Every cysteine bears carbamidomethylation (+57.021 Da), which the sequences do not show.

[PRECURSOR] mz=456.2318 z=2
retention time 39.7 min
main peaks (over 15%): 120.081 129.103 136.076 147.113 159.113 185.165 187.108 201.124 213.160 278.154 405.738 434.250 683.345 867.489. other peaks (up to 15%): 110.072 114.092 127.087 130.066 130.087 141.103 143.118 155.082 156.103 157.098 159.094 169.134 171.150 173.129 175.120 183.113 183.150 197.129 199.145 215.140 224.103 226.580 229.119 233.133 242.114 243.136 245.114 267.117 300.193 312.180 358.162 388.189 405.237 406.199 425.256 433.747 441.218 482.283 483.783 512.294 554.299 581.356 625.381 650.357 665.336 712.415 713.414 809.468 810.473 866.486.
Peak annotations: {"y1": 147.113, "y2": 278.154, "y3": 441.218, "y4": 554.299, "y5": 683.345, "b2": 229.119, "b3": 358.162, "y1-H2O": 129.103, "y1-NH3": 130.087, "y5-H2O": 665.336, "a2": 201.124, "internal-ELY-H2O": 388.189, "internal-ELY": 406.199, "immonium Y": 136.076}
Match: DIELYMK [highly likely]
Modified residues: none
Molecular formula: C41H66N8O13S
Matched intensity: 35%
Bond coverage: 5 of 6
Neutral mass: 910.449 Da
Looks chimeric with: SVIVVGPSLSLHR, 3+, precursor 455.28. Ions: y1 175.120, b2 187.108, b3 300.193, y2 312.180, y4 512.294, y5 625.381, y6 712.415, y7 809.468, y8 866.486

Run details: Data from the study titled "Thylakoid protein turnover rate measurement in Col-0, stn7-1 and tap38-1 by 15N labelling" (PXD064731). The sample was prepared from Arabidopsis thaliana. Peptides were generated by digestion with trypsin. For these measurements the instrument was Orbitrap Exploris 240 and fragmentation was done by HCD.